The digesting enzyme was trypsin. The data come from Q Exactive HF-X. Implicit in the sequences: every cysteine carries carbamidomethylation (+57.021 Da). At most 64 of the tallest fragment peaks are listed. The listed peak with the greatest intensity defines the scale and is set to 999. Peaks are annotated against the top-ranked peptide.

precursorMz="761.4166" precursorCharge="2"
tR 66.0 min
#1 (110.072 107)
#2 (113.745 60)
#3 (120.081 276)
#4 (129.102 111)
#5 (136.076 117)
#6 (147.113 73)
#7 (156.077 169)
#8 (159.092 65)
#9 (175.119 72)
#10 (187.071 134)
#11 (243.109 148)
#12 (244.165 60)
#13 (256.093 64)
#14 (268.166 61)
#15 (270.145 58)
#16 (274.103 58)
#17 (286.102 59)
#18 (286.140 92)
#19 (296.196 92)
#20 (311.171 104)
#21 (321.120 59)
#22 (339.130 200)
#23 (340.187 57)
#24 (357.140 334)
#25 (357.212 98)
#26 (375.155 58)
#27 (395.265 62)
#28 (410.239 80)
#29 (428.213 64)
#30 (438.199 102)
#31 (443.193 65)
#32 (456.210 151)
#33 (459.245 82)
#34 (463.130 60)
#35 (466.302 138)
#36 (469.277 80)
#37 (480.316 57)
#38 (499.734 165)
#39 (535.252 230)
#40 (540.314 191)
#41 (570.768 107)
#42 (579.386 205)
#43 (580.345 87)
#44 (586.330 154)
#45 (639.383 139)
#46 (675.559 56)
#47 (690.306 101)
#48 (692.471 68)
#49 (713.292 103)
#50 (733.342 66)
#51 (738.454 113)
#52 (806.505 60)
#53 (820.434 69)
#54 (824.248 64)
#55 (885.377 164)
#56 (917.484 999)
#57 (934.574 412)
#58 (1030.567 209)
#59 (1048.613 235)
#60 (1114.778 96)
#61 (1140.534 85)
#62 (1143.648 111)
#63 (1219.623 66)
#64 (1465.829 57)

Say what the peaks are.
{"y1+ +H": 156.077, "y2+ +S": 243.109, "y4+ +LL": 469.277, "y5+ +A": 540.314, "y6+ +V": 639.383, "y7+ +V": 738.454, "y9+ +PV": 934.574, "y10+ +N": 1048.613, "b2+ +AD": 187.071, "b3+ +S": 274.103, "b4+ +T": 375.155, "b3-H2O+": 256.093, "b4-H2O+": 357.140, "b5-H2O+": 456.210, "int(PVV)": 296.196, "int(VNP)": 311.171, "int(PVVV)": 395.265, "int(VNPV)": 410.239, "int(PVVVA)": 466.302, "int(PVVVAL)": 579.386, "imm. H": 110.072}

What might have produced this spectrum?
ADSTVNPVVVALLSH (confident)

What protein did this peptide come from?
ATP synthase subunit b-delta (atpFH, P9WPV3, Mycobacterium tuberculosis), residues 334 to 348.